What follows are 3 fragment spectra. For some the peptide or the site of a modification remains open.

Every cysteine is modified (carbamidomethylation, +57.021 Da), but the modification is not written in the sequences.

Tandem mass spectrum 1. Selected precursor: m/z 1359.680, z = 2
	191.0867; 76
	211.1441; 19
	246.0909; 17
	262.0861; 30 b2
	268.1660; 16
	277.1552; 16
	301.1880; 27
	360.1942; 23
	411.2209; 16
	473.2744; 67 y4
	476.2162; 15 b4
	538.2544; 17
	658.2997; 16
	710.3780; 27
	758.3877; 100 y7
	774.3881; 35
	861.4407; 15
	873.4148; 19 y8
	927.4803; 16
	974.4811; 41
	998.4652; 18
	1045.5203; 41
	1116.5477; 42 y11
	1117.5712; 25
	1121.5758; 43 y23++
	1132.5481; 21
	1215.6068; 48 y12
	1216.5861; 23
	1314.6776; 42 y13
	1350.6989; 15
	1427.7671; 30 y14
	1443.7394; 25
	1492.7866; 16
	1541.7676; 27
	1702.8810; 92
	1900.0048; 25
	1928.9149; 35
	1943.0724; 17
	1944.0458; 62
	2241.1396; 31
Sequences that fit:
* NM(ox)ITGAAQMDGAILVVAATDGPMPQTK as its M+1 isotope 0.80
* NMITGAAQM(ox)DGAILVVAATDGPMPQTK as its M+1 isotope 0.10
Same sequence; the site is what is uncertain.
Source protein: Elongation factor Tu (tuf2, A0ABY3Z539)
Measured neutral mass: 2717.345 Da (M+1 peak)

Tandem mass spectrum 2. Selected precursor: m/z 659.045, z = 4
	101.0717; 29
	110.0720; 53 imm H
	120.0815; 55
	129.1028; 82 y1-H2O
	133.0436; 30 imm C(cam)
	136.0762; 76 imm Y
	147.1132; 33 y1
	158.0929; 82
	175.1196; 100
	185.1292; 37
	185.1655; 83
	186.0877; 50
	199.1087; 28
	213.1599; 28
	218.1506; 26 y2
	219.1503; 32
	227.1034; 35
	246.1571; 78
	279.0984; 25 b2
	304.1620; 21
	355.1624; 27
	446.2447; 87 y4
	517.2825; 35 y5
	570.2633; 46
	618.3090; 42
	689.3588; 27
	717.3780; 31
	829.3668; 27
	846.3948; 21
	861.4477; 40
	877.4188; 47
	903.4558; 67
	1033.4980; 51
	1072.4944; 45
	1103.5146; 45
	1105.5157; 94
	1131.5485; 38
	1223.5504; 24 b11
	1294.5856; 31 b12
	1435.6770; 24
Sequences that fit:
* YDAANHHVISN(deam)ASCTTNCVAPMAK 0.50
* YDAAN(deam)HHVISNASCTTNCVAPMAK 0.35
Same sequence; the site is what is uncertain.
Source protein: Glyceraldehyde-3-phosphate dehydrogenase 2 (gap2, A0ABY3Z951)
Measured neutral mass: 2632.151 Da

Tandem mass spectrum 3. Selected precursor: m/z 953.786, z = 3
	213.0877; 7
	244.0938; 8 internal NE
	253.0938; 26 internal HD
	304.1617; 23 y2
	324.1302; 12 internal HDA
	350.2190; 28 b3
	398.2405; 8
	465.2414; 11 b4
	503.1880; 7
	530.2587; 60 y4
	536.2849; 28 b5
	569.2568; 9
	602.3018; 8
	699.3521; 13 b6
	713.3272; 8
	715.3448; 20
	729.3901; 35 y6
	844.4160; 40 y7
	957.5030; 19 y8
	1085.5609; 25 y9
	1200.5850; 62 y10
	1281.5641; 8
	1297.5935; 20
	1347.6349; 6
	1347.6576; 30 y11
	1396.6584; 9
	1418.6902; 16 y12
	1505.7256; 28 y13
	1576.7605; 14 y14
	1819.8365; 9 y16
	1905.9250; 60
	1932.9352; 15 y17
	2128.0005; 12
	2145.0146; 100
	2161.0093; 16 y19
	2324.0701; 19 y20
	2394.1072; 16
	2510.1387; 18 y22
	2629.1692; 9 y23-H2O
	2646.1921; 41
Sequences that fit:
* VLHDAYP(ox)DLNEASAFDQIDKAPEER 0.70
Measured neutral mass: 2858.336 Da

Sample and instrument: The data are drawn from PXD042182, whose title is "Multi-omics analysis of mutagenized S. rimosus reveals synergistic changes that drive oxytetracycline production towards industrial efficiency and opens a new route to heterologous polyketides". Material from Streptomyces rimosus subsp. rimosus was analysed. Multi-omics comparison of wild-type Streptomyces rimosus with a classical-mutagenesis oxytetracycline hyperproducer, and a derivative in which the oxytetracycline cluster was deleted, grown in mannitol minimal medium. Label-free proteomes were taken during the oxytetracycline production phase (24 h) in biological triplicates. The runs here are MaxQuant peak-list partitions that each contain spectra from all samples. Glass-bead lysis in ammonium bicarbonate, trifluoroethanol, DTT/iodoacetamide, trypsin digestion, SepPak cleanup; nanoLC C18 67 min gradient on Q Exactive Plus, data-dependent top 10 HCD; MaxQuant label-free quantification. Proteolysis: trypsin. The peak lists were processed by MaxQuant, which moves fragments of known charge to their 1+ m/z.